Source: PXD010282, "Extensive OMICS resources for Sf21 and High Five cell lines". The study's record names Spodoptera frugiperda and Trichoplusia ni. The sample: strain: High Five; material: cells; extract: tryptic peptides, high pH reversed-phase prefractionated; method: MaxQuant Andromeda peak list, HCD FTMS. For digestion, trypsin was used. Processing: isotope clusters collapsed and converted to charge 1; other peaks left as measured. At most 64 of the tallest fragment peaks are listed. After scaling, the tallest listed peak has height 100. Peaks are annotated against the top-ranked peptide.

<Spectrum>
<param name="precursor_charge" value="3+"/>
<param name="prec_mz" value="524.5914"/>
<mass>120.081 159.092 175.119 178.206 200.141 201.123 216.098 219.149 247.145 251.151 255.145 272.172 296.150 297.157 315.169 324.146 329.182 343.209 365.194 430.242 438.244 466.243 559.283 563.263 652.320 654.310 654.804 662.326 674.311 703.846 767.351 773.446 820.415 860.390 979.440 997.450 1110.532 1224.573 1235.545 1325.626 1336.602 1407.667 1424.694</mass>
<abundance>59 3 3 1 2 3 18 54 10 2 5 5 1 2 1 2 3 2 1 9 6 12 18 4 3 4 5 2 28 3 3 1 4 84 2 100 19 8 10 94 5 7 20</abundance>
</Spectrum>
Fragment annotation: [(175.119, "y1 +R"), (272.172, "y2 +P"), (343.209, "y3 +A"), (430.242, "y4 +S"), (559.283, "y5 +E"), (674.311, "y6 +D"), (860.390, "y7 +W"), (997.450, "y8 +H"), (1110.532, "y9 +I"), (1224.573, "y10 +N"), (1325.626, "y11 +T"), (1424.694, "y12 +V"), (247.145, "b2 +FV"), (255.145, "y2-17"), (979.440, "y8-18"), (654.310, "y11-18^2"), (654.804, "y11-17^2"), (1407.667, "y12-17"), (703.846, "y12-18^2"), (219.149, "a2"), (201.123, "internal VT"), (216.098, "internal TN"), (251.151, "internal IH"), (296.150, "internal HW-28"), (297.157, "internal VTN-18"), (315.169, "internal VTN"), (324.146, "internal HW"), (329.182, "internal TNI"), (365.194, "internal NIH"), (466.243, "internal TNIH"), (120.081, "immonium F"), (159.092, "immonium W")]
Putative IDs: {"FVTNIHWDESAPR": "99%"}
Formula: C71H102N20O21; Precursor mass error: -0.3 ppm; Precursor neutral mass: 1570.752 Da; Stretches of unproven order: none